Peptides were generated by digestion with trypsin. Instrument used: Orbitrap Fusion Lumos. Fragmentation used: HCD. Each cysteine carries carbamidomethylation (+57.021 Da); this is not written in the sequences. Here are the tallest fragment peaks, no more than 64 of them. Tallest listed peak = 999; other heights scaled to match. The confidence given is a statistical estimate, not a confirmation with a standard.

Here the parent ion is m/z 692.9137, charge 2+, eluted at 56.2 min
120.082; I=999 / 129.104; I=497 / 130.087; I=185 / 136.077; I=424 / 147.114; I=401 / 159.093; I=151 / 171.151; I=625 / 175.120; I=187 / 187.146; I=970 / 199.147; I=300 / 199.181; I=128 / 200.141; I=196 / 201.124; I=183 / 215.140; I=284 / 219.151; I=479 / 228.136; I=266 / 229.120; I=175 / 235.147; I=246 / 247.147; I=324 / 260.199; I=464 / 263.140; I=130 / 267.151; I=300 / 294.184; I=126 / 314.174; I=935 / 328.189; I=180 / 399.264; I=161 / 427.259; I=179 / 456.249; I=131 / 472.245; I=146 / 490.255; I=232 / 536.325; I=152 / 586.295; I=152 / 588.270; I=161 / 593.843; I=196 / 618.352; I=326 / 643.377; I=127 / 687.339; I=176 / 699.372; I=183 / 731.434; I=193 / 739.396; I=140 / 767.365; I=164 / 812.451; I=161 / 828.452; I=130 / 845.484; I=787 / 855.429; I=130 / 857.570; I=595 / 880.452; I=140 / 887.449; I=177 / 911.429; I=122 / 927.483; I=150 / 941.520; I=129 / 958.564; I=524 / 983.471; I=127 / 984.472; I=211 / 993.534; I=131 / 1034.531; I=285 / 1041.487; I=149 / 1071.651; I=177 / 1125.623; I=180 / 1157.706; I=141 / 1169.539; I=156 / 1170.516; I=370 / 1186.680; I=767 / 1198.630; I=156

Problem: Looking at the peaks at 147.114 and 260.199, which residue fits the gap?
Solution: Gap: 113.085 | Match: leucine or isoleucine (L/I) | Residue mass: 113.084

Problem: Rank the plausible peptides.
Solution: VVDLINIKDDLK, 99%

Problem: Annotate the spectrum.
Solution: y1+ +K = 147.11 | y2+ +L = 260.20 | y4+ +DD = 490.26 | y5+ +K = 618.35 | y6+ +I = 731.43 | y7+ +N = 845.48 | y8+ +I = 958.56 | y9+ +L = 1071.65 | y9++ = 536.33 | y10+ +D = 1186.68 | y10++ = 593.84 | y11++ +V = 643.38 | b2+ +VV = 199.15 | b3+ +D = 314.17 | b4+ +L = 427.26 | b10+ = 1125.62 | y1-H2O+ = 129.10 | y1-NH3+ = 130.09 | y4-H2O+ = 472.25 | y7-NH3+ = 828.45 | a2+ = 171.15 | a4+ = 399.26 | internal IN-CO = 200.14 | internal DL-CO = 201.12 | internal IN = 228.14 | internal DL = 229.12 | internal VDL = 328.19 | internal DLIN = 456.25

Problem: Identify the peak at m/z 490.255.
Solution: Peak at m/z 490.255, assigned y4+: the last 4 residues (DDLK), charge 1+.